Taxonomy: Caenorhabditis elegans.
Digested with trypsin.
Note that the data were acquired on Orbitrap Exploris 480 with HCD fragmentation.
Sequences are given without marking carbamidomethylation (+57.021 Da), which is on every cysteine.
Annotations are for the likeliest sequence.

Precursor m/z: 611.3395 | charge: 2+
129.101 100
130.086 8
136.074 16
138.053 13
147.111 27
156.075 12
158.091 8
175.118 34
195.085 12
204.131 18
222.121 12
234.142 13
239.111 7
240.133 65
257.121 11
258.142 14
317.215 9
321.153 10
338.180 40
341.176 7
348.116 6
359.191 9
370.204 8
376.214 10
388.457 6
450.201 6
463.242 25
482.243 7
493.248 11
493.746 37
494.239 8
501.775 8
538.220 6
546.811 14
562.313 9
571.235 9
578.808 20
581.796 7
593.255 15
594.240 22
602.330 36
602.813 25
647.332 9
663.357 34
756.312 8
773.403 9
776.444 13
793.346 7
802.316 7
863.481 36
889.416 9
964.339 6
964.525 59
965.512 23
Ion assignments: y1 (147.11), y2 (234.14), y4 (376.21), y5 (463.24), y6 (562.31), y7 (663.36), y8 (776.44), y9 (863.48), y10 (964.53), y11 2+ (546.81), b2 (258.14), b3 (359.19), y1-H2O (129.10), y1-NH3 (130.09), b2-H2O (240.13), b3-H2O (341.18), prec-H2O 2+ (602.33), prec-NH3 2+ (602.81)
Best candidate: EKTSITVSAASK
Posterior probability: 0.99
Alternatives: none
Mods: none
Molecular formula: C51H92N14O20
Monoisotopic mass: 1220.6612 Da
Precursor error: +2.6 ppm
Matched intensity: 52%
Source protein: Proteasome subunit pbs-5 (pbs-5, Q9XUV0)
Precursor neutral mass: 1220.664 Da